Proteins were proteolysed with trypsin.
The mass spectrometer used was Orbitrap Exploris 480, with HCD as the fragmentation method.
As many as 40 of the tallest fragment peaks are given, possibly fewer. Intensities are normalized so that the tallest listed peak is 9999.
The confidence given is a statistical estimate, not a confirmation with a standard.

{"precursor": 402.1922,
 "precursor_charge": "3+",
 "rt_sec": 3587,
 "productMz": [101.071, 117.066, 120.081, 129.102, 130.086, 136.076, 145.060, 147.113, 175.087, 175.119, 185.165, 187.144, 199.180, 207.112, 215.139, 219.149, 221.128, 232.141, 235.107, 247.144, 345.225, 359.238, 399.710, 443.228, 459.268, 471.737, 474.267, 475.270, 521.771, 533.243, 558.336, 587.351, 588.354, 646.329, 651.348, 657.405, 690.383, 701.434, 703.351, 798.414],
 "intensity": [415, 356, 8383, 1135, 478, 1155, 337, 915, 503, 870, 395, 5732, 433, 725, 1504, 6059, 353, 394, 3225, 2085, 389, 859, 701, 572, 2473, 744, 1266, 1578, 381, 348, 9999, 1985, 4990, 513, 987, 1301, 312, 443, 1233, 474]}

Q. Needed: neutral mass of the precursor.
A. That works out to 1203.555 Da: (m/z − 1.00728) × 3.

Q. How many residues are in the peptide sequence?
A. 10 residues.

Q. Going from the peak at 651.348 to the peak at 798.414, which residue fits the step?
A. The observed gap, 147.066, agrees with the residue mass of phenylalanine (F), 147.068.

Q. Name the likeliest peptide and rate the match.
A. DFGSFDNFKK
Certainty: 0.99
Alternative assignments: nothing close

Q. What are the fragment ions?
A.
147.113: y1
651.348: y5
798.414: y6
399.710: y6++
443.228: y7++
471.737: y8++
129.102: y1-H2O
130.086: y1-NH3
235.107: a2
120.081: imm F
Another precursor seems to contribute: FVVNIGR, charge 2, m/z 402.74; its peaks: y1 175.119, y2 232.141, b2 247.144, y3 345.225, y4 459.268, y5 558.336, y6 657.405